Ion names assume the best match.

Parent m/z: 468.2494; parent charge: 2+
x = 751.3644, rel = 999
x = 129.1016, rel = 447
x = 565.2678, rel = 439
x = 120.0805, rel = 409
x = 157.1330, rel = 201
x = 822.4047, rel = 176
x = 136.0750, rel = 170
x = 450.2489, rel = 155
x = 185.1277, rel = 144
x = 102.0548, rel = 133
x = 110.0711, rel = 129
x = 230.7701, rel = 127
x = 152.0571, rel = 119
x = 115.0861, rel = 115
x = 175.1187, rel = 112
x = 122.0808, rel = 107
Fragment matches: 175.1187 y1 +R, 450.2489 y3 +QF, 565.2678 y4 +D, 751.3644 y6 +SV, 822.4047 y7 +A, 185.1277 b2 +LA, 157.1330 a2, 120.0805 immonium F
Matches: {"LASVDQFR": "confident"}
Modifications: none | Chemical formula: C41H66N12O13 | Calculated monoisotopic mass: 934.4872 Da | Mass error: -3.2 ppm | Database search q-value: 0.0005 | Protein match: Energy-dependent translational throttle protein EttA (ettA, Q9KU31) | Protein positions: 388-395 | Taxon: Vibrio cholerae | Observed mass: 934.484 Da

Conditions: The analysed material came from Vibrio cholerae O1 biovar El Tor str. N16961. Proteins were cut into peptides with trypsin. These are HCD spectra acquired on Q Exactive Plus.